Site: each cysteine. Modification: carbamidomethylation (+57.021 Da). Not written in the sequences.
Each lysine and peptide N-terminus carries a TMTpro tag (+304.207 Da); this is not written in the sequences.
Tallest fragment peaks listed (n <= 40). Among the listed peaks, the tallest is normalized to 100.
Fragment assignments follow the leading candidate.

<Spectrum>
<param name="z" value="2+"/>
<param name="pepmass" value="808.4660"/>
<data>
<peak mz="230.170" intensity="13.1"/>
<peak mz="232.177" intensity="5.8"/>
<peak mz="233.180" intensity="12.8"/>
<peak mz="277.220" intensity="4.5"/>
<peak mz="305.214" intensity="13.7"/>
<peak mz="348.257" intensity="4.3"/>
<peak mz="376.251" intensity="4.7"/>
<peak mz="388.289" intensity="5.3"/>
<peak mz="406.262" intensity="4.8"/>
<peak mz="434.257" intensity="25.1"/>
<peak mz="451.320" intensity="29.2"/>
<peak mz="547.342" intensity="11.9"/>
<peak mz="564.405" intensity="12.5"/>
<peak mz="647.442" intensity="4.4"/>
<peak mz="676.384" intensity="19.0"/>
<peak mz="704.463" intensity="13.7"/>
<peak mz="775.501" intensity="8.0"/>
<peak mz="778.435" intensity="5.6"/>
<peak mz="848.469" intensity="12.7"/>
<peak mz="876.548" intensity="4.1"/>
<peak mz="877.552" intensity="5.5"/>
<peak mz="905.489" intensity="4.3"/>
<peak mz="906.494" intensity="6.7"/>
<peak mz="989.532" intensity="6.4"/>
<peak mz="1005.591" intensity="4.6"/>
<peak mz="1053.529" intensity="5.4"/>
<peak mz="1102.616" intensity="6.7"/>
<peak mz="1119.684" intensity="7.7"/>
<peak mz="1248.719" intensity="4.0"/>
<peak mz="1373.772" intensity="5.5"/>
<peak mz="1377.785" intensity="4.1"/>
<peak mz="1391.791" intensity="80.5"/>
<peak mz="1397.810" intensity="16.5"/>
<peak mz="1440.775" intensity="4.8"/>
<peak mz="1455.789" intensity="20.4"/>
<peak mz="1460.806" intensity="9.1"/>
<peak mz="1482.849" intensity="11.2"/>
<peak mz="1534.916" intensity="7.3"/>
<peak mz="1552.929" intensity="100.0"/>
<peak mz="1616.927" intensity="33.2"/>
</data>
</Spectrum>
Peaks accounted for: 305.214 (tag ion), 406.262 (a1), 434.257 (b1), 451.320 (y1), 547.342 (b2), 564.405 (y2), 647.442 (y3-CH4SO), 676.384 (b3), 704.463 (y4-CH4SO), 775.501 (y5-CH4SO), 848.469 (b5), 876.548 (y6-CH4SO), 905.489 (b6), 1005.591 (y7-CH4SO)
Match: ELETAGM[+15.9949]LK (0.99)
PTMs: oxidation on M7; Formula: C58[13C]14H124N12[15N]4O22S; Precursor mass error: +1.6 ppm; Matched intensity: 30%; Backbone bonds with an ion: 7 of 8; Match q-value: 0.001; Protein match: L-gulonate 3-dehydrogenase (CRYL1, A0A9F2QWK1); Measured neutral mass: 1614.917 Da; Residues the ladder does not order: T4-A5

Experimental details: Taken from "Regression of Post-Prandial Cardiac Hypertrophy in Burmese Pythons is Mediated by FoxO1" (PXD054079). The sample analysed here came from Python bivittatus. Conditions of this sample: material: heart ventricle tissue; mixed: pooled feeding timepoints (TMT multiplex). Protein cleavage by trypsin. Spectra were acquired on Q Exactive HF-X. Note that fragments of known charge are reported as if singly charged.